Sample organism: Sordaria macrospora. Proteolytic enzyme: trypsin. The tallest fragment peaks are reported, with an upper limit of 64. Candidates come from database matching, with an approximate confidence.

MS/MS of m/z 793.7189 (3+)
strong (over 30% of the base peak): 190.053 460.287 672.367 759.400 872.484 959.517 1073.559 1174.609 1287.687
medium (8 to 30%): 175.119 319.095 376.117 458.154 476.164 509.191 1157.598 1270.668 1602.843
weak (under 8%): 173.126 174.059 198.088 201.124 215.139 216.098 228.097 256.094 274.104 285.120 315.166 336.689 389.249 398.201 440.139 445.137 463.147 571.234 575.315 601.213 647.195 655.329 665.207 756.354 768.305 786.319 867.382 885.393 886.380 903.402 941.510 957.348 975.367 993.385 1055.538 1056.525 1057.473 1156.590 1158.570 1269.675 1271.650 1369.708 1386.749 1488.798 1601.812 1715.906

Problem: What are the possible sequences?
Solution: [+42.0106]-M[+15.9949]EGSSDINTVLTNSLSPDATLR (firm)

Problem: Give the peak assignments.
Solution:
* 759.400 = y7
* 190.053 = b1
* 672.367 = y6
* 1287.687 = y12
* 1174.609 = y11
* 872.484 = y8
* 959.517 = y9
* 460.287 = y4
* 1073.559 = y10
* 1270.668 = y12-NH3
* 376.117 = b3
* 175.119 = y1
* 319.095 = b2
* 1056.525 = y10-NH3
* 975.367 = b9-H2O
* 1269.675 = y12-H2O
* 216.098 = int(NT)
* 1386.749 = y13
* 256.094 = int(EGS-H2O)
* 463.147 = b4
* 575.315 = y5
* 201.124 = int(TV)
* 665.207 = b6
* 315.166 = int(NTV)
* 1156.590 = y11-H2O
* 993.385 = b9
* 647.195 = b6-H2O
* 215.139 = int(LT)
* 274.104 = int(EGS)
* 198.088 = int(NT-H2O)
* 389.249 = y3
* 445.137 = b4-H2O
* 336.689 = y6²⁺
* 1055.538 = y10-H2O
* 941.510 = y9-H2O
* 601.213 = b6-CH4SO

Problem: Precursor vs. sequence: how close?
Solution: Calc. m/z 793.7163, error +3.2 ppm.